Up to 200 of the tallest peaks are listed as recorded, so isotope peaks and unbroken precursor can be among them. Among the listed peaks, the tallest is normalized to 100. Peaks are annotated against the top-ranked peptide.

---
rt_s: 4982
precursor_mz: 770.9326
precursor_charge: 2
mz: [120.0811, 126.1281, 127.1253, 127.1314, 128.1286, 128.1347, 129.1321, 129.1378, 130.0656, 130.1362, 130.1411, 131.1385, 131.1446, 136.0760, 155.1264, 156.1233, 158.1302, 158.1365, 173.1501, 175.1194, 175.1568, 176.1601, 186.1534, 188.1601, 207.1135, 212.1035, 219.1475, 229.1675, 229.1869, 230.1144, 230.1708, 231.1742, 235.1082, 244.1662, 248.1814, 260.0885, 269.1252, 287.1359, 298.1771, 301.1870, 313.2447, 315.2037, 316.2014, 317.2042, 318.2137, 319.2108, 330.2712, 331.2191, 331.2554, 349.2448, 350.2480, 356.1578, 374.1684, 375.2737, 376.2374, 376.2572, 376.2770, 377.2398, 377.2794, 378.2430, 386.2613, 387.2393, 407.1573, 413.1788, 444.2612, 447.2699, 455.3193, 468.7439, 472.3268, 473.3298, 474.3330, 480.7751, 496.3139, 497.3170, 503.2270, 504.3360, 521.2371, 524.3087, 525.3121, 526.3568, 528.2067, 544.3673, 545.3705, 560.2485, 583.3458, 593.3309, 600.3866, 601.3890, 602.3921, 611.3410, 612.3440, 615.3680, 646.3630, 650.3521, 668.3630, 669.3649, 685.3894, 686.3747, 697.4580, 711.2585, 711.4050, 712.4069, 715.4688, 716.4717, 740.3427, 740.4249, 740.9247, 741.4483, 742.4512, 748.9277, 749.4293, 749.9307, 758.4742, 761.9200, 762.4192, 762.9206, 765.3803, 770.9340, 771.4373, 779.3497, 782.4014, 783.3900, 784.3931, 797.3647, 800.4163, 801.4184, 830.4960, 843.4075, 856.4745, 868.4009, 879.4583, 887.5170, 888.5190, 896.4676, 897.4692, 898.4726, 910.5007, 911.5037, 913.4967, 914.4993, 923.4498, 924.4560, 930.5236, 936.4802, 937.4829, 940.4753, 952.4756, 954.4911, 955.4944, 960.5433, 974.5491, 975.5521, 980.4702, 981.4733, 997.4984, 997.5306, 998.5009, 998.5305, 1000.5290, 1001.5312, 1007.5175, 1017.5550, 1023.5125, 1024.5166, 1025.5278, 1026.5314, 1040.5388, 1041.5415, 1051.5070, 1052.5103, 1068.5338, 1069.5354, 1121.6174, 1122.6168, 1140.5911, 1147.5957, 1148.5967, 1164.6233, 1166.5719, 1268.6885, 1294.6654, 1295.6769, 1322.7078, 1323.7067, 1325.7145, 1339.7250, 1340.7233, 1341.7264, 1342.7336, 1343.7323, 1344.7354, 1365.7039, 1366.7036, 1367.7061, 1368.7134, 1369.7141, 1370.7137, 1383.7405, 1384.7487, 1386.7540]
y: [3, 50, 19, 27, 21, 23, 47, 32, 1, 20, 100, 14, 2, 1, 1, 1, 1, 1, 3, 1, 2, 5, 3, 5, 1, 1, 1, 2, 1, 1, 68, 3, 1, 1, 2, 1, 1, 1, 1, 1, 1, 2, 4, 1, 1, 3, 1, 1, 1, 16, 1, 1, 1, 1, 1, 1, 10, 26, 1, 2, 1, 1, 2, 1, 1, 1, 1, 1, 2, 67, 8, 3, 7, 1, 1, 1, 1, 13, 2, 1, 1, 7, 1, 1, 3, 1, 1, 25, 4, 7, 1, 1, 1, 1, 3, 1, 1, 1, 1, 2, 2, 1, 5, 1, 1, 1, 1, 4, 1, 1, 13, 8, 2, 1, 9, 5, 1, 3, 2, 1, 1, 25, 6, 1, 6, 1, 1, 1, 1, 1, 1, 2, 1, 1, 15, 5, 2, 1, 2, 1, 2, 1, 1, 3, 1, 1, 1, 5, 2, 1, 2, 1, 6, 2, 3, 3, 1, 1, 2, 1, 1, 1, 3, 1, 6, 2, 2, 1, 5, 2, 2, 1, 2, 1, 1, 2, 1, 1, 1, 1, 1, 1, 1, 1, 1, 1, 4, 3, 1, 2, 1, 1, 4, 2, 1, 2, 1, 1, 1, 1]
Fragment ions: reporter 130.14, tag ion 230.17, y_2 473.33, reporter 126.13, reporter 129.13, reporter 129.14, reporter 127.13, b_1 377.24, y_4 601.39, b_5 783.39, reporter 128.13, reporter 128.13, reporter 130.14, reporter 127.13, a_1 349.24, reporter 131.14, b_2 524.31, y_1 376.28, prec-NH3²⁺ 762.42, y_2+i 474.33, b_3 611.34, a_2 496.31, y_3 544.37, b_5+i 784.39, b_7-NH3 980.47, prec-NH3²⁺+i 762.92, b_8-NH3 1051.51, y_5-NH3 741.45, y_4+i 602.39, b_4 668.36, tag ion+i 231.17, a_3 583.35, prec²⁺ 770.93, F immonium 120.08, b_7 997.50, b_1+i 378.24, reporter 131.14, prec²⁺+i 771.44, b_6-NH3 923.45, b_7-NH3+i 981.47, b_8 1068.53, b_2+i 525.31, y_8-NH3 1000.53, internal FSGD 407.16, a_8 1040.54, y_5 758.47, y_7-NH3 913.50, b_8-NH3+i 1052.51, a_1+i 350.25, b_3+i 612.34, a_2+i 497.32, b_6 940.48, y_5-NH3+i 742.45, y_3+i 545.37, y_1+i 377.28, b_7+i 998.50, b_3-H2O 593.33, y_8-NH3+i 1001.53, b_8+i 1069.54, y_8 1017.56, b_5-H2O 765.38, internal FS 235.11, internal SGD 260.09, b_6-NH3+i 924.46, y_6-NH3 856.47, b_4+i 669.36, y_2-H2O 455.32, y_7 930.52, b_4-H2O 650.35, y_3-H2O 526.36, a_8+i 1041.54, internal FS-CO 207.11, y_9 1164.62, y_7-NH3+i 914.50, prec-H2O²⁺ 761.92
Best candidate: (+229.16)-FFSGDR(+0.98)GAPK(+229.16)
Estimated confidence: highly likely
PTMs: a TMT 6/10/11-plex tag on the N-terminus, citrullination on R6 and a TMT 6/10/11-plex tag on K10
Chemical formula: C65[13C]8H111N15[15N]2O19
Calculated monoisotopic mass: 1539.8451 Da
Error: +3.6 ppm
Matched intensity: 78%
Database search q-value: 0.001
Source protein: Myelin basic protein (Mbp, P04370)
Residues whose order the peaks leave open: none

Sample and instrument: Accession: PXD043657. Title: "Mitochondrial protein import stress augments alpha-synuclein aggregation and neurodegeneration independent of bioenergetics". The specimen is from Mus musculus. The sample: material: spinal cord, Triton X-100 insoluble fraction; extract: 0.5% Triton X-100 insoluble fraction. Proteins were cut into peptides with trypsin. The mass spectrometer was Orbitrap Fusion Lumos.